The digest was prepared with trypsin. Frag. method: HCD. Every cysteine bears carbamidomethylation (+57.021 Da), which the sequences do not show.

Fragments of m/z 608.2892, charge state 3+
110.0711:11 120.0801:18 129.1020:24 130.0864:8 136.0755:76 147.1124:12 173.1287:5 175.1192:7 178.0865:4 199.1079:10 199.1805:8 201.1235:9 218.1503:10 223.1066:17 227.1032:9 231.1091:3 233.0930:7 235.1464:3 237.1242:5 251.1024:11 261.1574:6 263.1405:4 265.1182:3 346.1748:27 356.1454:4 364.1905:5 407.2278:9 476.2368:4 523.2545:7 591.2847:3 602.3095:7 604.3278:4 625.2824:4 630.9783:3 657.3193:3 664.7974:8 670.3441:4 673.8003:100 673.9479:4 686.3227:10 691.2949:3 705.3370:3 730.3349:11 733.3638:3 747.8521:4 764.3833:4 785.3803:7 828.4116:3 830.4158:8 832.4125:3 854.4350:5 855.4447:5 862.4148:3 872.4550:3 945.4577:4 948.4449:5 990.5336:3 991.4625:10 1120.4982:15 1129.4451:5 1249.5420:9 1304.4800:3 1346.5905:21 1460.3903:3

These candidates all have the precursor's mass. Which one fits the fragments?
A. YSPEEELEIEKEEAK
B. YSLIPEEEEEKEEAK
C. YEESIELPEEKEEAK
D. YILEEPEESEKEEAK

The answer is B. Matched b and y fragment ions: 7 for A, 17 for B, 7 for C and 6 for D.

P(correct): 99%
Explained peaks: 129.1020 is y1-H2O; 130.0864 is y1-NH3; 136.0755 is imm. Y; 147.1124 is y1; 199.1079 is internal PE-CO; 201.1235 is y2-NH3; 218.1503 is y2; 223.1066 is a2; 227.1032 is internal PE; 233.0930 is b2-H2O; 251.1024 is b2; 346.1748 is b3-H2O; 356.1454 is internal PEE; 364.1905 is b3; 476.2368 is y4; 604.3278 is y5; 625.2824 is y10^2+; 664.7974 is y11-H2O^2+; 673.8003 is y11^2+; 730.3349 is y12^2+; 733.3638 is y6; 830.4158 is y14^2+; 832.4125 is b7; 862.4148 is y7; 991.4625 is y8; 1120.4982 is y9; 1249.5420 is y10; 1346.5905 is y11